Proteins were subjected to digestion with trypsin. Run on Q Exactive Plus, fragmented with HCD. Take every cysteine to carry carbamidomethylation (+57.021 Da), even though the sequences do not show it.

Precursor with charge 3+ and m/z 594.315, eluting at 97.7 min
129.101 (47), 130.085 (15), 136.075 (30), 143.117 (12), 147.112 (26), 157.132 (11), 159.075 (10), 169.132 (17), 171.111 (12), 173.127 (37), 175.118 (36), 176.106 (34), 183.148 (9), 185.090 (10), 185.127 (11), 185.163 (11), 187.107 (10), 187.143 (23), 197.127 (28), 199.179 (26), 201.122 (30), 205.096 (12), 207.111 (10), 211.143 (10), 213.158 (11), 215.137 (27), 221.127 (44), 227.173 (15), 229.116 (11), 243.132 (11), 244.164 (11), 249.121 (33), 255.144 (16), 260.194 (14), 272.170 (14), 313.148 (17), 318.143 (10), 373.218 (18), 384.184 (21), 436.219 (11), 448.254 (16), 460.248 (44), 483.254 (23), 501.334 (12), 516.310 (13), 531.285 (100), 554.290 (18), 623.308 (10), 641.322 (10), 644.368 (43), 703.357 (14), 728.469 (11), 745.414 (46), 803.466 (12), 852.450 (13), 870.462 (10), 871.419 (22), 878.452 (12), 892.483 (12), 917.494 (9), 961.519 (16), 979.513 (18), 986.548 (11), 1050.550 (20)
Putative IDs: unassigned